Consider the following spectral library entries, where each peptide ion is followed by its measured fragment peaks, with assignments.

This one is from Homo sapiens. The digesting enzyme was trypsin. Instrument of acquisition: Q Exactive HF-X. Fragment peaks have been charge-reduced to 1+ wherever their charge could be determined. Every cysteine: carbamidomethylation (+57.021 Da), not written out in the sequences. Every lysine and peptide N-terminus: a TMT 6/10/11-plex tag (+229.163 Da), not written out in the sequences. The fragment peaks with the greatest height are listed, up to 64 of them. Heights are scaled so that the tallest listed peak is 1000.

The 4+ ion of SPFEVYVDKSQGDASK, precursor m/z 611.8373
[
m_z: 101.071 | y: 50 | assignment: imm Q
m_z: 102.055 | y: 78 | assignment: imm E
m_z: 110.071 | y: 43
m_z: 119.049 | y: 34
m_z: 120.081 | y: 68 | assignment: imm F
m_z: 136.076 | y: 789 | assignment: imm Y
m_z: 173.150 | y: 38
m_z: 187.108 | y: 92 | assignment: int VD-CO
m_z: 193.634 | y: 88
m_z: 215.103 | y: 39 | assignment: int VD
m_z: 230.171 | y: 578 | assignment: whole tag
m_z: 235.145 | y: 124 | assignment: int VY-CO
m_z: 248.181 | y: 85
m_z: 263.140 | y: 43 | assignment: int VY
m_z: 289.208 | y: 42 | assignment: a1
m_z: 313.244 | y: 34
m_z: 317.203 | y: 265 | assignment: b1
m_z: 330.271 | y: 38
m_z: 343.162 | y: 32
m_z: 374.172 | y: 32 | assignment: int PFE
m_z: 376.277 | y: 203 | assignment: y1
m_z: 384.245 | y: 38
m_z: 445.298 | y: 36 | assignment: y2-H2O
m_z: 447.314 | y: 48
m_z: 463.309 | y: 238 | assignment: y2
m_z: 473.293 | y: 87 | assignment: int DK
m_z: 499.345 | y: 41
m_z: 501.288 | y: 36
m_z: 533.330 | y: 48 | assignment: a3
m_z: 534.346 | y: 251 | assignment: y3
m_z: 561.325 | y: 245 | assignment: b3
m_z: 572.359 | y: 74 | assignment: int VDK
m_z: 649.373 | y: 62 | assignment: y4
m_z: 662.373 | y: 152 | assignment: a4
m_z: 690.368 | y: 1000 | assignment: b4
m_z: 706.395 | y: 216 | assignment: y5
m_z: 710.412 | y: 44
m_z: 745.406 | y: 36
m_z: 762.443 | y: 34
m_z: 789.436 | y: 444 | assignment: b5
m_z: 789.970 | y: 45
m_z: 860.433 | y: 43
m_z: 921.485 | y: 53 | assignment: y7
m_z: 952.501 | y: 105 | assignment: b6
m_z: 1238.648 | y: 44
m_z: 1278.745 | y: 210 | assignment: y8
m_z: 1335.713 | y: 43
m_z: 1375.756 | y: 61 | assignment: y9-H2O
m_z: 1393.772 | y: 287 | assignment: y9
m_z: 1404.813 | y: 39
m_z: 1492.840 | y: 251 | assignment: y10
m_z: 1520.872 | y: 49
m_z: 1534.889 | y: 37
m_z: 1536.893 | y: 51
m_z: 1605.927 | y: 117
m_z: 1607.939 | y: 59
m_z: 1655.905 | y: 148 | assignment: y11
m_z: 1665.022 | y: 70
m_z: 1693.018 | y: 252
m_z: 1703.992 | y: 44
m_z: 1736.060 | y: 145
m_z: 1764.055 | y: 216
m_z: 1807.096 | y: 146
m_z: 1834.102 | y: 91
]
Confidence in the match: almost certain, 99%

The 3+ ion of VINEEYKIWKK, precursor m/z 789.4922
[
m_z: 110.071 | y: 96
m_z: 120.081 | y: 16
m_z: 136.076 | y: 25 | assignment: imm Y
m_z: 155.126 | y: 72
m_z: 156.123 | y: 73
m_z: 157.133 | y: 18
m_z: 158.130 | y: 38
m_z: 158.136 | y: 59
m_z: 173.150 | y: 70
m_z: 175.119 | y: 34
m_z: 175.157 | y: 25
m_z: 176.160 | y: 44
m_z: 186.153 | y: 38
m_z: 188.160 | y: 38
m_z: 229.167 | y: 23
m_z: 230.171 | y: 771 | assignment: whole tag
m_z: 248.181 | y: 25
m_z: 301.244 | y: 162 | assignment: a1
m_z: 313.244 | y: 21
m_z: 329.240 | y: 231 | assignment: b1
m_z: 376.277 | y: 116 | assignment: y1
m_z: 414.329 | y: 15 | assignment: a2
m_z: 442.324 | y: 81 | assignment: b2
m_z: 527.375 | y: 17
m_z: 556.367 | y: 33 | assignment: b3
m_z: 657.414 | y: 20 | assignment: a4
m_z: 664.436 | y: 18
m_z: 685.410 | y: 41 | assignment: b4
m_z: 733.536 | y: 56 | assignment: y2
m_z: 762.490 | y: 18
m_z: 765.497 | y: 14
m_z: 786.461 | y: 14 | assignment: a5
m_z: 814.452 | y: 52 | assignment: b5
m_z: 919.615 | y: 98 | assignment: y3
m_z: 977.519 | y: 22 | assignment: b6
m_z: 1032.699 | y: 56 | assignment: y4
m_z: 1179.656 | y: 20
m_z: 1292.736 | y: 19
m_z: 1306.778 | y: 31 | assignment: a7
m_z: 1334.775 | y: 98 | assignment: b7
m_z: 1389.958 | y: 32 | assignment: y5
m_z: 1397.903 | y: 30
m_z: 1419.866 | y: 17 | assignment: a8
m_z: 1447.861 | y: 54 | assignment: b8
m_z: 1553.022 | y: 60 | assignment: y6
m_z: 1633.941 | y: 18 | assignment: b9
m_z: 1682.068 | y: 29 | assignment: y7
m_z: 1768.024 | y: 35
m_z: 1811.109 | y: 21 | assignment: y8
m_z: 1835.067 | y: 15
m_z: 1882.105 | y: 36
m_z: 1925.152 | y: 60 | assignment: y9
m_z: 1981.181 | y: 20
m_z: 1991.199 | y: 32 | assignment: b10
m_z: 2009.207 | y: 31
m_z: 2038.234 | y: 123 | assignment: y10
m_z: 2052.213 | y: 89
m_z: 2056.229 | y: 113
m_z: 2137.306 | y: 65
m_z: 2191.321 | y: 35
m_z: 2193.323 | y: 74
m_z: 2209.343 | y: 841
m_z: 2348.448 | y: 43
m_z: 2366.469 | y: 1000 | assignment: prec
]
Confidence in the match: almost certain, 99%